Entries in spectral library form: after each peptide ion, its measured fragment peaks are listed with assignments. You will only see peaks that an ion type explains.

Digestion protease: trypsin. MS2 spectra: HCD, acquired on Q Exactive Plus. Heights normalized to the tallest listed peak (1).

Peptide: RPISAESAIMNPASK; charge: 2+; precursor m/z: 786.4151
1170.596[1.000] "b11"
402.236[0.975] "y4"
234.144[0.645] "y2"
925.509[0.611] "b9"
129.102[0.608] "y1-H2O"
1056.544[0.459] "b10"
104.053[0.286] "M immonium"
812.424[0.282] "b8"
1338.671[0.277] "b13"
147.113[0.260] "y1"
654.357[0.260] "b6"
256.129[0.208] "internal PAS"
516.279[0.186] "y5"
169.098[0.152] "internal PA"
130.086[0.129] "y1-NH3"
777.899[0.113] "precursor-NH3++"
647.315[0.113] "y6"
384.224[0.108] "y4-H2O"
918.483[0.106] "y9"
1142.597[0.103] "a11"
246.090[0.100] "internal MN"
216.134[0.099] "y2-H2O"
1153.567[0.092] "b11-NH3"
305.182[0.089] "y3"
795.392[0.086] "b8-NH3"
Confidence: high, 99%